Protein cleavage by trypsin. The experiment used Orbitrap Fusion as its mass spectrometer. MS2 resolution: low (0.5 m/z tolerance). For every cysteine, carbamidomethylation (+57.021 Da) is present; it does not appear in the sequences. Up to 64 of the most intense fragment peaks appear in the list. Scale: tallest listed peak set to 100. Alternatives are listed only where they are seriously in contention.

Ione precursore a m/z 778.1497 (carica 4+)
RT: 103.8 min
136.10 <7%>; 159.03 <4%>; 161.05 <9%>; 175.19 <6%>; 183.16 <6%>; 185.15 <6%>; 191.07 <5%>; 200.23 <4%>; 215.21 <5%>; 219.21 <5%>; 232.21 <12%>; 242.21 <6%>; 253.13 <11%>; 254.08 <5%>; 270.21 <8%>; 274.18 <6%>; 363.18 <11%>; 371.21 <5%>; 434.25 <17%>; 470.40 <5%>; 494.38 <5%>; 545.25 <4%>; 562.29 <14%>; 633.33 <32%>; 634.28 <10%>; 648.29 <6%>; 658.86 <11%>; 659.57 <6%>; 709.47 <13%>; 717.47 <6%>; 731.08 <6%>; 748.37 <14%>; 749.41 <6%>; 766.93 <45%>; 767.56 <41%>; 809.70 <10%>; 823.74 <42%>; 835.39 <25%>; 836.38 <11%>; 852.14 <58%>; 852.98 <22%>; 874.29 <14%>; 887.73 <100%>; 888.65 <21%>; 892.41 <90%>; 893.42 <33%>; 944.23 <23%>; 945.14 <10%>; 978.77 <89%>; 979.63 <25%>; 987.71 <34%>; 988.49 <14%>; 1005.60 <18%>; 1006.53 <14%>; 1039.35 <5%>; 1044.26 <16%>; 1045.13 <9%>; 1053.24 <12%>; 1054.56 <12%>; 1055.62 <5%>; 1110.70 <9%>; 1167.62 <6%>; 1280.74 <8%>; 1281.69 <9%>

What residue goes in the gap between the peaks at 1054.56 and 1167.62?
The peaks are 113.06 apart, matching leucine or isoleucine (L/I) with residue mass 113.08.

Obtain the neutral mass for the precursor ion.
Subtract 1.00728 from the m/z and multiply the result by 4: 3108.570 Da.

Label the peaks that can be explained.
- y1, 175.19
- y2, 232.21
- y3, 363.18
- y4, 434.25
- y5, 562.29
- y6, 633.33
- y7, 748.37
- y8, 835.39
- y9, 892.41
- y10, 1005.60
- b2, 270.21
- b9(2+), 470.40
- b10, 1054.56
- b11, 1167.62
- b12, 1280.74
- b13(2+), 709.47
- b14(2+), 766.93
- b15(2+), 823.74
- b16(2+), 852.14
- b17(2+), 887.73
- b18(2+), 944.23
- b19(2+), 987.71
- b19(3+), 658.86
- b20(2+), 1053.24
- y2-17, 215.21
- y5-17, 545.25
- b2-17, 253.13
- b19-18(2+), 978.77
- b20-18(2+), 1044.26
- a2, 242.21
- y6 iso1, 634.28
- y7 iso1, 749.41
- y8 iso1, 836.38
- y9 iso1, 893.42
- y10 iso1, 1006.53
- b10 iso1, 1055.62

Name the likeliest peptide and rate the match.
  IRPSTIAAEDLLHDIGAISMIGSDAQAMGR (prob. 0.99)

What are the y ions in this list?
y1, y2, y3, y4, y5, y6, y7, y8, y9 and y10.

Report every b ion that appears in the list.
b2, b9, b10, b11, b12, b13, b14, b15, b16, b17, b18, b19 and b20.